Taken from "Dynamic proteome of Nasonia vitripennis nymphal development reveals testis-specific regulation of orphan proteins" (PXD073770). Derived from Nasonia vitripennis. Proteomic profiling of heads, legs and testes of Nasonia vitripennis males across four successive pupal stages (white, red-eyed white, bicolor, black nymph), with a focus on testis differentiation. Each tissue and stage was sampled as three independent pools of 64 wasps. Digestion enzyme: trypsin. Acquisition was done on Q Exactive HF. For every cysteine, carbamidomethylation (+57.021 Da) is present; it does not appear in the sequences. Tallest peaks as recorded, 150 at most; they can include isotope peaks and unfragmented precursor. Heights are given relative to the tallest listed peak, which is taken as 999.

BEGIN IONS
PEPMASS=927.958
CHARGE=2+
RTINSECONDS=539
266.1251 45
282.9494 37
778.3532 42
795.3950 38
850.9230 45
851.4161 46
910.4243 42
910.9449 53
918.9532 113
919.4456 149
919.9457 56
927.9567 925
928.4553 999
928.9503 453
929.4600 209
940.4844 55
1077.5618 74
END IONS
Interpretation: HQQQQQHGGVGLHSTGR, probability 60%
What each peak is: 266.1251 = b2, 778.3532 = b6, 795.3950 = y15^2, 850.9230 = y16-17^2, 918.9532 = precursor-18^2, 919.4456 = precursor-17^2, 919.9457 = precursor-17^2 isotope, 927.9567 = precursor^2, 928.4553 = precursor^2 isotope, 928.9503 = precursor^2 2nd isotope, 929.4600 = precursor^2 3rd isotope, 940.4844 = y10, 1077.5618 = y11